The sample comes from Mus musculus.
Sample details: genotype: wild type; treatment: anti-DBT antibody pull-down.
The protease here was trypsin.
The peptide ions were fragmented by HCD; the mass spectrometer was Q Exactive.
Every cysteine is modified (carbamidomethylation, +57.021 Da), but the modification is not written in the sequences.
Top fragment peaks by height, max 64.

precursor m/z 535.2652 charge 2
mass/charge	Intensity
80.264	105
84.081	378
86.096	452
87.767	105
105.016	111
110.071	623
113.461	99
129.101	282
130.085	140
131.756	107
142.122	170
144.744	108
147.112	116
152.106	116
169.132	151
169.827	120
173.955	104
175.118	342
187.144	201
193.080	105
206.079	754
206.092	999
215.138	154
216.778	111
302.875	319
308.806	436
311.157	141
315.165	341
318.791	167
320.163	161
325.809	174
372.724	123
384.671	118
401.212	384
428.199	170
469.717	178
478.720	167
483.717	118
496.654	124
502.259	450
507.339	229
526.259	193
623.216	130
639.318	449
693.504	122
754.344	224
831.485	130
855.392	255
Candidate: LTTDHTPER, probability 0.99
Mods: none; Chemical formula: C44H72N14O17; Error: -3.9 ppm; Share of listed intensity explained: 40%; Cleavages seen: 7 of 8; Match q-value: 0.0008; Protein: Protein phosphatase Mn(2+)-dependent 1K (Ppm1k, Q8BXN7); Protein positions: 222-230
Peak assignments: immonium L/I at 86.096, immonium H at 110.071, y1 at 175.118, a2 at 187.144, b2 at 215.138, y5-H2O++ at 311.157, y5++ at 320.163, y3 at 401.212, y7++ at 428.199, y8-H2O++ at 469.717, y8++ at 478.720, y4 at 502.259, precursor-H2O++ at 526.259, y5 at 639.318, y6 at 754.344, y7 at 855.392